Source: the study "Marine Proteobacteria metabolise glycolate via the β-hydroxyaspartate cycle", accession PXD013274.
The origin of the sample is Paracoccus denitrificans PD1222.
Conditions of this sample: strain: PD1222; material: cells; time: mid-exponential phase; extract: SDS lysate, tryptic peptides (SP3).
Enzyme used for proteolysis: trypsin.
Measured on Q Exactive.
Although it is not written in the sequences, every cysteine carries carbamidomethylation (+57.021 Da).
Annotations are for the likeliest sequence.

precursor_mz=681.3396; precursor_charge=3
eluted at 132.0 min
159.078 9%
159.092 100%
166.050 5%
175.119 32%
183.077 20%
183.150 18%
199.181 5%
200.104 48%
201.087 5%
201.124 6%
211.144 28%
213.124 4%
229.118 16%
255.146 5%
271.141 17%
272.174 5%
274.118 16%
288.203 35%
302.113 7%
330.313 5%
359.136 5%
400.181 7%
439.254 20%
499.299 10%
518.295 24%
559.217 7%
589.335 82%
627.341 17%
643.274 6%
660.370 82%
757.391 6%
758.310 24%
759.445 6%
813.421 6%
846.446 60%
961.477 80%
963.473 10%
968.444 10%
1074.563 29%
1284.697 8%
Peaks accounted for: y1 +R = 175.119, y2 +L = 288.203, y4 +TE = 518.295, y5 +A = 589.335, y6 +A = 660.370, y7 +W = 846.446, y8 +D = 961.477, y9 +I = 1074.563, y11 +PL = 1284.697, b2 +AQ = 200.104, b3 +A = 271.141, b4 +E = 400.181, b6 +GW = 643.274, b7 +D = 758.310, b9 +PL = 968.444, b2-NH3 = 183.077, int. PL-CO = 183.150, int. AE = 201.087, int. ID-CO = 201.124, int. PL = 211.144, int. ID = 229.118, int. WD-CO = 274.118, int. WD = 302.113, int. GWD = 359.136, int. DPLI = 439.254, imm(W) = 159.092
Proposed peptide: AQAEGWDPLIDWAATELR [99%]
Formula: C92H136N24O29 | Calculated monoisotopic mass: 2040.9905 Da | Precursor error: +3.2 ppm | Matched intensity: 89% | Protein match: ATP12 ATPase (Pden_0792, A1B060) | Protein positions: 112-129 | Protein's organism: Paracoccus denitrificans | Precursor neutral mass: 2040.997 Da